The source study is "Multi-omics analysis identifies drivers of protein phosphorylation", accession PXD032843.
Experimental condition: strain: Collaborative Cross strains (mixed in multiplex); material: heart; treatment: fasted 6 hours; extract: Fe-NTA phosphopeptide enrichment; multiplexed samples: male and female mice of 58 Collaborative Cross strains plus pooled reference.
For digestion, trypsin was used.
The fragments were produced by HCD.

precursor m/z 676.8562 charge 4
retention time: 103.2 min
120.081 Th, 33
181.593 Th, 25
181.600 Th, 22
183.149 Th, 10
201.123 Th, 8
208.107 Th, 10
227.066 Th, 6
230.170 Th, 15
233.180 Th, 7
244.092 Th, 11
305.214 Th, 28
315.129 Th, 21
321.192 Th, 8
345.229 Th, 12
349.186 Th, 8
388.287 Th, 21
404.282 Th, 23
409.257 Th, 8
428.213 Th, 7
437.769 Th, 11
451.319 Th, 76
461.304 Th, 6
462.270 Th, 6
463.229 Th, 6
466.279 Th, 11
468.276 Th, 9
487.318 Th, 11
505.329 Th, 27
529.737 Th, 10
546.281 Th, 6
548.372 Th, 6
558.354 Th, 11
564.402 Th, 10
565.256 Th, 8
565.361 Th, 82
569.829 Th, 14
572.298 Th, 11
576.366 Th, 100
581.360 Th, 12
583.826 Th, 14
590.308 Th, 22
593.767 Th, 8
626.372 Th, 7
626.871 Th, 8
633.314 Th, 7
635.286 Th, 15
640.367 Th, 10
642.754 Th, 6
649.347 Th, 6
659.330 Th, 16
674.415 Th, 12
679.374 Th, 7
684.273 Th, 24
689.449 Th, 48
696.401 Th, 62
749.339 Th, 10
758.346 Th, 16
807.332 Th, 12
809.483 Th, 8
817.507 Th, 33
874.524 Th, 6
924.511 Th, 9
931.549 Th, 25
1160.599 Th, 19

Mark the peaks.
int. QD (244.092), whole tag (305.214), int. AQD (315.129), b1 (404.282), int. LAQD (428.213), y1 (451.319), b2-18 (487.318), b2 (505.329), a3 (548.372), b3-18 (558.354), y2 (565.361), b3 (576.366), y3-17 (679.374), b4 (689.449), y3 (696.401), y4 (809.483), b5 (817.507), b6 (874.524), y5 (924.511), b7 (931.549), b9-98 (1160.599)

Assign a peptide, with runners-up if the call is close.
[TMTpro]-VTALQGGC[Carbamidomethyl]S[Phospho]PLLAQDIMNK[TMTpro] (confident, 99%)

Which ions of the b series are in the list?
b1, b2, b3, b4, b5, b6 and b7.

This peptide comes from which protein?
Microtubule-associated protein (Map4, A0A0G2JFH2), residues 282 to 300.

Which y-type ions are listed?
y1, y2, y3, y4 and y5.